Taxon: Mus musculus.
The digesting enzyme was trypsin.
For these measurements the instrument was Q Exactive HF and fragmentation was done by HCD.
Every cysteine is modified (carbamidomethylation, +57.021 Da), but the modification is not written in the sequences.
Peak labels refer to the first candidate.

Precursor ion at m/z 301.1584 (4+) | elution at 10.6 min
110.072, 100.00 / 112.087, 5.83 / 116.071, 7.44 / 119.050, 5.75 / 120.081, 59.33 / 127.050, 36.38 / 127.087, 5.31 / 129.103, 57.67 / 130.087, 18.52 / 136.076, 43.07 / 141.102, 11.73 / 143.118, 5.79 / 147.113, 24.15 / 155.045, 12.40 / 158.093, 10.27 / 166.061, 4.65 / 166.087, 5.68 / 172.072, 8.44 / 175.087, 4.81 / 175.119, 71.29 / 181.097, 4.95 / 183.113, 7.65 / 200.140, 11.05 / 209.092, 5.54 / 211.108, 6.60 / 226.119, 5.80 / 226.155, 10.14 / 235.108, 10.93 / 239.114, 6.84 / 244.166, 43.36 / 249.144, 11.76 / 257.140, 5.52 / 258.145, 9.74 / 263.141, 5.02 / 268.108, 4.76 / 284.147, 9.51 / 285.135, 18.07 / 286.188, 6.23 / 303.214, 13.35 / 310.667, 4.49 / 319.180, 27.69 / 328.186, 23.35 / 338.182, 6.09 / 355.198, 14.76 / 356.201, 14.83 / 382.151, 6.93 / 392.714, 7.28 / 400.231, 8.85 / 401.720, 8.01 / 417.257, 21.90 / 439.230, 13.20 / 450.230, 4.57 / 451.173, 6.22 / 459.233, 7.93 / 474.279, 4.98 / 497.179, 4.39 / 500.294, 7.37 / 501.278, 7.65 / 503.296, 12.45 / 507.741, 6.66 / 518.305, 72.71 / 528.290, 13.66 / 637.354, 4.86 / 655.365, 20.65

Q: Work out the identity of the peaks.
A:
175.119 y(1)
303.214 y(2)
417.257 y(3)
518.305 y(4)
655.365 y(5)
328.186 y(5)^2
401.720 y(6)^2
459.233 y(7)^2
158.093 y(1)-17
286.188 y(2)-17
400.231 y(3)-17
500.294 y(4)-18
501.278 y(4)-17
637.354 y(5)-18
319.180 y(5)-18^2
392.714 y(6)-18^2
450.230 y(7)-18^2
507.741 y(8)-17^2
143.118 a(2)
172.072 GN internal
239.114 HT internal
257.140 FH-28 internal
285.135 FH internal
110.072 immonium H
112.087 immonium R-17
120.081 immonium F

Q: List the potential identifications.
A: {"LGNDFHTNKR": "99%"}

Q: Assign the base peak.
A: Peak at m/z 110.072, assigned immonium H: the immonium ion of histidine.